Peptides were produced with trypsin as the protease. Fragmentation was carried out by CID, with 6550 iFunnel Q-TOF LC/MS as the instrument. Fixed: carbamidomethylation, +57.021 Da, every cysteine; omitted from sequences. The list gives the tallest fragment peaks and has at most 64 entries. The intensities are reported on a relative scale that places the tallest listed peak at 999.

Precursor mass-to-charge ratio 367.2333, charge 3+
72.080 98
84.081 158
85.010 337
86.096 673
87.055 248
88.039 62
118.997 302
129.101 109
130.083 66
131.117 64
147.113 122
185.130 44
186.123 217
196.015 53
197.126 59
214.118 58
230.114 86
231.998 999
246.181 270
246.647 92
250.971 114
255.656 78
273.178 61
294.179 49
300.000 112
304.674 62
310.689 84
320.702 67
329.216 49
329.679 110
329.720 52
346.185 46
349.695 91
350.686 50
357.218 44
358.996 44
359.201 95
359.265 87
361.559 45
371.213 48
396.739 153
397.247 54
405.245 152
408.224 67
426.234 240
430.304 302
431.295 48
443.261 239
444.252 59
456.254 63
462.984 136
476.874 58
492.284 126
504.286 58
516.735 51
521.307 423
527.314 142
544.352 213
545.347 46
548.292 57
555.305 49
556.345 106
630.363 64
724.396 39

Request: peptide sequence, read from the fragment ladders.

The 3+ precursor at m/z 367.2333 corresponds to a neutral mass of 1098.678 Da.

Reading from the C-terminal end, the y series starts at water plus a proton (19.018):
y1 147.113: +128.095 = K
y2 246.181: +99.068 = V
y3 359.265: +113.084 = L/I
y4 430.304: +71.039 = A
y5 544.352: +114.048 = N
Gap from the last y ion to MH+: 555.33 = a stretch of undetermined residues

Beginning at a proton (1.007), read the b ions from the N-terminus:
b? 329.216: +328.209 = a stretch of undetermined residues
b? 443.261: +114.045 = N
b? 556.345: +113.084 = L/I

These steps get as far as {328.209}NLNALVK, leaving the gaps open. L = Leu or Ile.

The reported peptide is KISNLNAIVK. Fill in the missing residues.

328.209 Da is KIS, whose residues add up to 328.211.
Whole peptide: calculated 1098.676 Da, measured 1098.678.

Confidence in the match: almost certain
Fragment annotation:
72.080 → imm(V)
84.081 → imm(K-17)
86.096 → imm(L/I)
87.055 → imm(N)
129.101 → y1-18
147.113 → y1
246.181 → y2
320.702 → y6-17^2
329.216 → b3
359.265 → y3
361.559 → precursor-17^3
371.213 → b7^2
426.234 → b4-17
430.304 → y4
443.261 → b4
527.314 → y5-17
544.352 → y5
556.345 → b5
724.396 → b7-17